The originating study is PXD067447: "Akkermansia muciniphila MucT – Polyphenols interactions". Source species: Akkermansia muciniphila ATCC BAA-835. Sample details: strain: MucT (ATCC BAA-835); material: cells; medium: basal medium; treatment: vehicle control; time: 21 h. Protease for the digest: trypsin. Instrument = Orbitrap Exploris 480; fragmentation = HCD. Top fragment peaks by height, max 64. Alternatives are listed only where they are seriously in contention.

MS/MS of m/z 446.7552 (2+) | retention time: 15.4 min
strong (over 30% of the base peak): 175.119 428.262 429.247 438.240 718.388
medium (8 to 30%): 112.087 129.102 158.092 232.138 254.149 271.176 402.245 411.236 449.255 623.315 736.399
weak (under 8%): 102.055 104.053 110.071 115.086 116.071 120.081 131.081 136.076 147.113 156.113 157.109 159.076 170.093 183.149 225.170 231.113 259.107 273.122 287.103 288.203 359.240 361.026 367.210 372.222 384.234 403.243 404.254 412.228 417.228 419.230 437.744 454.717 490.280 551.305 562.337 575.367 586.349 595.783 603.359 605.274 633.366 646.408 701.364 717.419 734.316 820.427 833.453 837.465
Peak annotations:
  112.087 immonium R-NH3
  136.076 immonium Y
  157.109 y1-H2O
  158.092 y1-NH3
  175.119 y1
  273.122 y2-NH3
  437.744 parent-H2O 2+
  438.240 parent-NH3 2+
  490.280 b4
  575.367 a5
  603.359 b5
  623.315 y5
  701.364 b6-NH3
  718.388 b6
  736.399 y6
Proposed peptide: RLGYLDR
Match probability: 0.98
Modified residues: none
Chemical formula: C39H65N13O11
Monoisotopic mass: 891.4926 Da
Mass error: +3.6 ppm
Explained intensity: 43%
Species: Akkermansia muciniphila
Order not fixed by the main ion series: G3-Y4